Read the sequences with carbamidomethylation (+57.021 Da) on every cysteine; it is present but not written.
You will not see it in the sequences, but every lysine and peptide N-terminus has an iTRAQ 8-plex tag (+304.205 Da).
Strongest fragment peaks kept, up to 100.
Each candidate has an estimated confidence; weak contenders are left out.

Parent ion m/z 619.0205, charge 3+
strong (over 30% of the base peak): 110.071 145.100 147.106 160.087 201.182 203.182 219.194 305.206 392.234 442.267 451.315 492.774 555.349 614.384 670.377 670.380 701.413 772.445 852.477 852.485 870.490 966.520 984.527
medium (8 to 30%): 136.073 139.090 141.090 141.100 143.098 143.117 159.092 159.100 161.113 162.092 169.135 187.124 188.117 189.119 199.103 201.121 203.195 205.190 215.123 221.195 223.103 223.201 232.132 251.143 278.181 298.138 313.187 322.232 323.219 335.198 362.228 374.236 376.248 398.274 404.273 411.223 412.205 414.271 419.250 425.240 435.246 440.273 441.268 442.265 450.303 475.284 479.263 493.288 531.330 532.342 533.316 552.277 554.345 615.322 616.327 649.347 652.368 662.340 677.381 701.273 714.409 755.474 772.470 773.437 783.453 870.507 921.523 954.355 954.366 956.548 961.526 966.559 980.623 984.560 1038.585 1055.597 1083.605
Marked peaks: y1 at 451.315, y2 at 614.384, y3 at 701.413, y4 at 772.445, y6++ at 493.288, b1 at 442.267, b2 at 555.349, b2++ at 278.181, b3 at 670.380, b4 at 783.453, b4++ at 392.234, b5 at 870.490, b6 at 984.527, b6++ at 492.774, b7 at 1083.605, b3-H2O at 652.368, b5-H2O at 852.485, b6-H2O at 966.520, a1 at 414.271, immonium H at 110.071, immonium Y at 136.073
Putative IDs: {"HLDLSNVASYK": 0.99}
Molecular formula: C69[13C]14H135N21[15N]2O24
Calculated mass: 1854.0461 Da
Precursor error: -3.4 ppm
Bonds covered: 10 of 10
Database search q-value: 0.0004
Protein's organism: Mus musculus
Precursor neutral mass: 1854.040 Da

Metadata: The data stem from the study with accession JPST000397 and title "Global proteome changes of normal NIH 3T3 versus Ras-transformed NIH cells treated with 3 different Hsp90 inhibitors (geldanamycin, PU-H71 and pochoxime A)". Taxon: Mus musculus. Proteins were proteolysed with trypsin. The instrument used was TripleTOF 5600.